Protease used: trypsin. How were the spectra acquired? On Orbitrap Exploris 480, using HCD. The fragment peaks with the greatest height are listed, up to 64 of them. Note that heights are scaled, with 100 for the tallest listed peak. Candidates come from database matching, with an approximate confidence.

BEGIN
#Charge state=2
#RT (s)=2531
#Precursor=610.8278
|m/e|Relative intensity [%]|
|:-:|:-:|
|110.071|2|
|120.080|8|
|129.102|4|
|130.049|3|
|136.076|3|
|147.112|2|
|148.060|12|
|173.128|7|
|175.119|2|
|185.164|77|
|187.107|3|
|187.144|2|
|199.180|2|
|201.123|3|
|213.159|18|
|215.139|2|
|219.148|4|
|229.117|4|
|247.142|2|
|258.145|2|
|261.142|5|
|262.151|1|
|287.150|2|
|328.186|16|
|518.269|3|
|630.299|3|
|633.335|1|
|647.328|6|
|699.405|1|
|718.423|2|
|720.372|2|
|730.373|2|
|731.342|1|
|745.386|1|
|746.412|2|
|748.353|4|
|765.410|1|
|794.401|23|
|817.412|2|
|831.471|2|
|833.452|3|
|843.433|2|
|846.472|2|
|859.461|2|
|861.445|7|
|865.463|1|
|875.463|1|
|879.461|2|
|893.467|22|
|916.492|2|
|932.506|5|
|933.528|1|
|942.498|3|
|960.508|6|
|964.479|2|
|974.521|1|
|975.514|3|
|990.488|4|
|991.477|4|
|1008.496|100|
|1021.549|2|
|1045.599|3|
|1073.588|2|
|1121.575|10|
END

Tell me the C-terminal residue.
Residue: glutamate (E).

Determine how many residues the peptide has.
Number of residues: 10.

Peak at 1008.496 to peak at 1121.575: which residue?
Observed 113.079, residue mass 113.084, matched to leucine or isoleucine (L/I).

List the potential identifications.
VIDVFRETLE (confidence 0.99)

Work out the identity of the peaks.
120.08 [F immonium] | 130.05 [y1-H2O] | 148.06 [y1] | 185.16 [a2] | 187.14 [internal TL-CO] | 201.12 [internal ID-CO] | 213.16 [b2] | 215.14 [internal TL] | 219.15 [internal VF-CO] | 229.12 [internal ID] | 247.14 [internal VF] | 261.14 [y2] | 328.19 [b3] | 518.27 [internal DVFR] | 630.30 [y5-NH3] | 647.33 [y5] | 794.40 [y6] | 831.47 [a7] | 859.46 [b7] | 875.46 [y7-H2O] | 893.47 [y7] | 942.50 [b8-H2O] | 960.51 [b8] | 990.49 [y8-H2O] | 991.48 [y8-NH3] | 1008.50 [y8] | 1045.60 [a9] | 1073.59 [b9] | 1121.58 [y9]